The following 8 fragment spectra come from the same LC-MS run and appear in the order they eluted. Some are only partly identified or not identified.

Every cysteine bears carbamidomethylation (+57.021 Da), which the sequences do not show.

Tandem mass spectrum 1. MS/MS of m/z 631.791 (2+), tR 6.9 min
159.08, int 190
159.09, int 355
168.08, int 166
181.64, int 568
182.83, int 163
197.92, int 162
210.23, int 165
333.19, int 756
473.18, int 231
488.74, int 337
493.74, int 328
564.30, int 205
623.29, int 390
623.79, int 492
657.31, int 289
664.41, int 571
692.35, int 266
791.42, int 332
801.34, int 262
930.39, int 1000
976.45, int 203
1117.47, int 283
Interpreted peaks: y2 +WK 333.19 | b5 657.31 | b7 +SG 801.34 | b8 +E 930.39 | immonium W 159.09
Ranked matches:
1. NRQEESGEWK: 60%
2. anything else: 40%

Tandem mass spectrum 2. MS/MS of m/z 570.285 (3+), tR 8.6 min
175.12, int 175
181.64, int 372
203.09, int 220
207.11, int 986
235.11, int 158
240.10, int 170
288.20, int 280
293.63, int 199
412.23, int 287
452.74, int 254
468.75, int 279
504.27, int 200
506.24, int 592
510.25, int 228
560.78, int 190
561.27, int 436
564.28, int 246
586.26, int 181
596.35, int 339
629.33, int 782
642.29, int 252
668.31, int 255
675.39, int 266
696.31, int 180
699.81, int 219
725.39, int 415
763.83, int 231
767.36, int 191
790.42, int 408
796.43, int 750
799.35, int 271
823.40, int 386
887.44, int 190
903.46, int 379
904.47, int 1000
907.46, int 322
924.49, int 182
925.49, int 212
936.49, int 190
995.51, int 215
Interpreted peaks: y3 +HQK 412.23 | y5 +AL 596.35 | y6 +E 725.39 | y7 +A 796.43 | y8 +Q 924.49 | y9 +A 995.51 | b5 586.26 | y8-NH3 907.46 | b2-NH3 240.10 | b6-H2O 696.31 | precursor-H2O+++ 564.28 | y8 isotope 925.49
Ranked matches:
1. QQTNNQAQAEALHQK: 95%
Matched intensity: 27%

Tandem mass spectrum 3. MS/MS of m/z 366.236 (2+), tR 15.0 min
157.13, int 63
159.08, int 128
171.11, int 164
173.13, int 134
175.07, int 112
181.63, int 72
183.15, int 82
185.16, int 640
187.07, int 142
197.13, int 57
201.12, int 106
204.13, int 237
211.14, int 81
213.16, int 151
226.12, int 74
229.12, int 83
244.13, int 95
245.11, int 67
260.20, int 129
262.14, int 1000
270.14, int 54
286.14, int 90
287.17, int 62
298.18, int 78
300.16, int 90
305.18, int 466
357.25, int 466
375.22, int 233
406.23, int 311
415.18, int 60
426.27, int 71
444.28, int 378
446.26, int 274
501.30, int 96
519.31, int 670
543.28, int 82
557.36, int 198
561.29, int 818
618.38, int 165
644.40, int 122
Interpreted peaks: y2 +GK 204.13 | y3 +T 305.18 | y4 +T 406.23 | y5 +L 519.31 | y6 +V 618.38 | b2 +LV 213.16 | y3-H2O 287.17 | y5-H2O 501.30 | a2 185.16
Ranked matches:
1. LVLTTGK: 95%
Matched intensity: 33%
Probable co-eluting peptide: GLDAIDK (2+, m/z 366.20): b2 171.11 | y2 262.14 | b3 286.14 | y3 375.22 | y4 446.26 | y5 561.29

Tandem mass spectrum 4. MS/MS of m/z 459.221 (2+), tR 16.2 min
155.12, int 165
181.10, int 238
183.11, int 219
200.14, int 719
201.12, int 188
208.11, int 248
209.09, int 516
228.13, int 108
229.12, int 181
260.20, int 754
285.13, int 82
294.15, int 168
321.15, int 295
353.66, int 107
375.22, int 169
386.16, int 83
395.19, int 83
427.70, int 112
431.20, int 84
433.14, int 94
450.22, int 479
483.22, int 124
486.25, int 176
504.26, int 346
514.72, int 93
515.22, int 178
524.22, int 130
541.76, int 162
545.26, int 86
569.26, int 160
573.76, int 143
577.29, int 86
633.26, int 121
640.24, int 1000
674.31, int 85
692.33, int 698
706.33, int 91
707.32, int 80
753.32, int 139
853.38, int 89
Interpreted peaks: y2 +LK 260.20 | y3 +D 375.22 | y4 +E 504.26 | y6 +GM 692.33 | y7++ +P 395.19 | y4-H2O 486.25 | y6-H2O 674.31 | b2-H2O 208.11 | b2-NH3 209.09 | b6-H2O 640.24 | b7-H2O 753.32 | precursor-H2O++ 450.22 | int. DL-CO 201.12 | int. DL 229.12 | int. GMED 433.14
Ranked matches:
1. QPGMEDLK: 95%
Matched intensity: 57%

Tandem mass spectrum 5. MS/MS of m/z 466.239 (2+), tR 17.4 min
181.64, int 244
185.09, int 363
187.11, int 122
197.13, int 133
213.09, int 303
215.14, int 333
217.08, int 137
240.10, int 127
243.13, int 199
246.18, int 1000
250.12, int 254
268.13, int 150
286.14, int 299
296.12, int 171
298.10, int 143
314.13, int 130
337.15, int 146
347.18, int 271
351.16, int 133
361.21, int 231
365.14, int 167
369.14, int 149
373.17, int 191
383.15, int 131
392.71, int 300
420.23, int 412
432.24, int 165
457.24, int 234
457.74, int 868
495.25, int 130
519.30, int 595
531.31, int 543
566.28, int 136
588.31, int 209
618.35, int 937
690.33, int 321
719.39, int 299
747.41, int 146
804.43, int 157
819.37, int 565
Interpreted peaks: y2 +VK 246.18 | y3 +D 361.21 | b4 457.24 | a2 187.11
Ranked matches:
1. DVELNDVK: 35%
2. anything else: 65%

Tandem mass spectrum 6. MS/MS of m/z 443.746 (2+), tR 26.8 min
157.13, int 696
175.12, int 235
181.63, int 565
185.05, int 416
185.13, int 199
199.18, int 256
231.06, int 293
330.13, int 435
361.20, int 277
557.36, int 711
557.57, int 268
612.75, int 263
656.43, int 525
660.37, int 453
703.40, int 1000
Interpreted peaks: y5 557.36 | y6 +V 656.43 | b2 +DD 231.06 | b3 +V 330.13
Ranked matches:
1. DDVLPTVK: 45%
2. anything else: 55%

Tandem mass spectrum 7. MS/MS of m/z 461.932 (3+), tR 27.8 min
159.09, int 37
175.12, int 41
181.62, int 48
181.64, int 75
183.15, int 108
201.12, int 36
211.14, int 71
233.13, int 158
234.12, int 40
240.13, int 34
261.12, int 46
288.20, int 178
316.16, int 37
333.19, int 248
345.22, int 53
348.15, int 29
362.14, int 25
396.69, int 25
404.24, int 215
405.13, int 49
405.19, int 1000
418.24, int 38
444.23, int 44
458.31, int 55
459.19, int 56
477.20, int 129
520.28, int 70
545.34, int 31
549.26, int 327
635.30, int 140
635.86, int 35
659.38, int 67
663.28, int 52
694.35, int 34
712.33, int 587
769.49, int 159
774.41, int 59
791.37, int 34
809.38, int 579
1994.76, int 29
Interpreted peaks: -
Ranked matches: unknown
A peptide near this m/z would explain some peaks: FDNSLIGR (2+, m/z 461.24): y1 175.12 | y3 345.22 | y4 458.31 | y5 545.34 | y6 659.38 | y7 774.41

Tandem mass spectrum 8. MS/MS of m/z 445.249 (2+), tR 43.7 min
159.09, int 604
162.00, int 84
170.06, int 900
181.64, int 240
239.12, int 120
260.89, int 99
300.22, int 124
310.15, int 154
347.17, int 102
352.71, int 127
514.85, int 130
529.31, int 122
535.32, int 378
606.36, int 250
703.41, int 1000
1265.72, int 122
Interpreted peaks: y5 535.32 | y6 +A 606.36 | y7 +P 703.41 | immonium W 159.09
Ranked matches:
1. WPAFGALK: 90%
Matched intensity: 49%

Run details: Sample source (organism): Saccharomyces cerevisiae. Vacuole isolation from stationary-phase cells; digestion with the Preomics iST kit; label-free DDA on an Orbitrap Eclipse with FAIMS (-45/-65 V); Proteome Discoverer search against UniProt yeast, 1% FDR. Sample details: strain: BY4741; material: isolated vacuoles; genotype: vps35 deletion; time: stationary phase. Protease for the digest: trypsin. Instrument: Orbitrap Eclipse, HCD.